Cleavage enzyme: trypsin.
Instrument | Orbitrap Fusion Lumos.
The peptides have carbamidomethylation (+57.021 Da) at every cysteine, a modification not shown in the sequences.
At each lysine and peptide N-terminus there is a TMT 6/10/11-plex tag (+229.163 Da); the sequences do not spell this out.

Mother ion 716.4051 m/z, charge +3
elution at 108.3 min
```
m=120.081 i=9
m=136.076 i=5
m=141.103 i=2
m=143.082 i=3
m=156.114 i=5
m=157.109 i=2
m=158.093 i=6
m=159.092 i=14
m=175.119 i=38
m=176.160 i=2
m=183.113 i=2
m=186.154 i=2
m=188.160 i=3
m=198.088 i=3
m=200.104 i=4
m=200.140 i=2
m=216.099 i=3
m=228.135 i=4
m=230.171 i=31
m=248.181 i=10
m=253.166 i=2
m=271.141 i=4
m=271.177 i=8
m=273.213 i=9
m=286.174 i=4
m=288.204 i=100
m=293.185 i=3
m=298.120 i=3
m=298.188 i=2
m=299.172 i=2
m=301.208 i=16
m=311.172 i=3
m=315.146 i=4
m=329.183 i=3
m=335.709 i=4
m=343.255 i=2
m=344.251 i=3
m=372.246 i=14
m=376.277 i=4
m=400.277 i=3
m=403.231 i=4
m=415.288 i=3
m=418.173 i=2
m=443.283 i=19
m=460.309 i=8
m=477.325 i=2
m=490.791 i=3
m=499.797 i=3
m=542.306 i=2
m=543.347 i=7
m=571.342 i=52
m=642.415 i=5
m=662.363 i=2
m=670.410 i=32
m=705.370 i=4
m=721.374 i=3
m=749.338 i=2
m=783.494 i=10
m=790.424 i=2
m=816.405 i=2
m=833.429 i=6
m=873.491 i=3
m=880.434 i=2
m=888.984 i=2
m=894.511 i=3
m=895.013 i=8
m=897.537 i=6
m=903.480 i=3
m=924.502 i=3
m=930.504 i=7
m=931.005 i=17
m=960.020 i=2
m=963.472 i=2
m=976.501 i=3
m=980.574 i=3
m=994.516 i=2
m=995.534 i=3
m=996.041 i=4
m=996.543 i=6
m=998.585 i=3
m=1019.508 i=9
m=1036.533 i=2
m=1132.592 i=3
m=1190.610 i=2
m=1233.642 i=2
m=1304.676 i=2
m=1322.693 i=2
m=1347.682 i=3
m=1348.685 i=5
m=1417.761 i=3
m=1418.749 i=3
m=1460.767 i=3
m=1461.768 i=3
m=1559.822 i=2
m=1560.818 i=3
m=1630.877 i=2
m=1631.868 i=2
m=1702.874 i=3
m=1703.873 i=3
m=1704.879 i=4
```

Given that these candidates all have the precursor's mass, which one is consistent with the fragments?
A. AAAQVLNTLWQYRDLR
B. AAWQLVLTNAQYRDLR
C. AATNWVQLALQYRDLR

Option A: AAAQVLNTLWQYRDLR. Matched b and y ions by option: 13 for A, 6 for B and 6 for C.

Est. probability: 99%
Peak annotations:
y1 +R: 175.119
y2 +L: 288.204
y3 +D: 403.231
y7: 1036.533
b1 +A: 301.208
b2 +A: 372.246
b3 +A: 443.283
b4 +Q: 571.342
b5 +V: 670.410
b6 +L: 783.494
b7 +N: 897.537
b8 +T: 998.585
b14^2: 930.504
y1-18: 157.109
y1-17: 158.093
y2-17: 271.177
y4-17: 542.306
y5-17: 705.370
y6-17: 833.429
y7-17: 1019.508
y8-17: 1132.592
y9-17: 1233.642
y10-17: 1347.682
y11-17: 1460.767
b8-18: 980.574
a1: 273.213
a2: 344.251
a3: 415.288
a4: 543.347
a5: 642.415
int AA: 143.082
int NT-18: 198.088
int AQ: 200.104
int QV-28: 200.140
int NT: 216.099
int QV: 228.135
int AAQ: 271.141
int AQV: 299.172
int LNT-18: 311.172
int WQ: 315.146
int LNT: 329.183
immonium Y: 136.076
immonium W: 159.092
intact tag: 230.171
y10-17 iso1: 1348.685
y11-17 iso1: 1461.768